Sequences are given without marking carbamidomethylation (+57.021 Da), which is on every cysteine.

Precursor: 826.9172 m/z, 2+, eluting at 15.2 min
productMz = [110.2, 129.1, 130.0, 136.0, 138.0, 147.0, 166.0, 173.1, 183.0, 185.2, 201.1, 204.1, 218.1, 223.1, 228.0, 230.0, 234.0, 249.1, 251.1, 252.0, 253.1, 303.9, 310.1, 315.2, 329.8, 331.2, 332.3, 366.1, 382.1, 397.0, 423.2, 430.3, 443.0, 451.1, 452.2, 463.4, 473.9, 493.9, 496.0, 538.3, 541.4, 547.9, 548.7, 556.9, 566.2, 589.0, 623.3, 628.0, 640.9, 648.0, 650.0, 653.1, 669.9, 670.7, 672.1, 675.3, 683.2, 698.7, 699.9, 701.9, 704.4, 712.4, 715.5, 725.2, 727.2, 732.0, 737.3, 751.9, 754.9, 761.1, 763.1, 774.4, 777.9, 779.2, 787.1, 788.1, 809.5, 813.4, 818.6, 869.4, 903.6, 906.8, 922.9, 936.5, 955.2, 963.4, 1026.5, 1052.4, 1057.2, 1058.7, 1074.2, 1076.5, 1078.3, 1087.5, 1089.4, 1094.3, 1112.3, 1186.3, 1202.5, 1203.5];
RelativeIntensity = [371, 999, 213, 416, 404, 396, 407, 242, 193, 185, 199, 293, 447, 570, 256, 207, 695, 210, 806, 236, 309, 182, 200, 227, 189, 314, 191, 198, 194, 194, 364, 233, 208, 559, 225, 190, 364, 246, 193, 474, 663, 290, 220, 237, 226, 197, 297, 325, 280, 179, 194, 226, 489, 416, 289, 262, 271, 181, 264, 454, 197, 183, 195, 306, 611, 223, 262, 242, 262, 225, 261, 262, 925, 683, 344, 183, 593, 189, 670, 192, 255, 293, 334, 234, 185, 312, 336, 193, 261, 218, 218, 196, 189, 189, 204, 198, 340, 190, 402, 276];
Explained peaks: {"Imm-H": 110.2, "y_1-H2O": 129.1, "y_1": 147.0, "a_2": 173.1, "b_2-H2O": 183.0, "b_2": 201.1, "y_2": 218.1, "y_3": 331.2, "b_4": 451.1, "b_4 isotope": 452.2, "y_5": 541.4, "b_5": 566.2, "b_6": 623.3, "y_13^2": 670.7, "y_7": 715.5, "b_7": 737.3, "y_11": 1087.5, "b_11-H2O": 1094.3, "b_11": 1112.3, "y_12": 1202.5, "y_12 isotope": 1203.5}
Sequences that fit:
1. AELHN[Deamidated]GNSNSSPLLAK - probable
Modifications: deamidation on N5; Calculated mass: 1651.8166 Da; Error: +2.0 ppm; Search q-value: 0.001; Measured neutral mass: 1651.820 Da

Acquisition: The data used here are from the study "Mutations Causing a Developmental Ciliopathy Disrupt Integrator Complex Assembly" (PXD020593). Organisms in this study: Drosophila melanogaster and Homo sapiens. Experimental condition: strain: S2. Digestion was done with trypsin. For these measurements the instrument was Orbitrap Fusion. The fragment scans are low resolution (about ±0.5 m/z).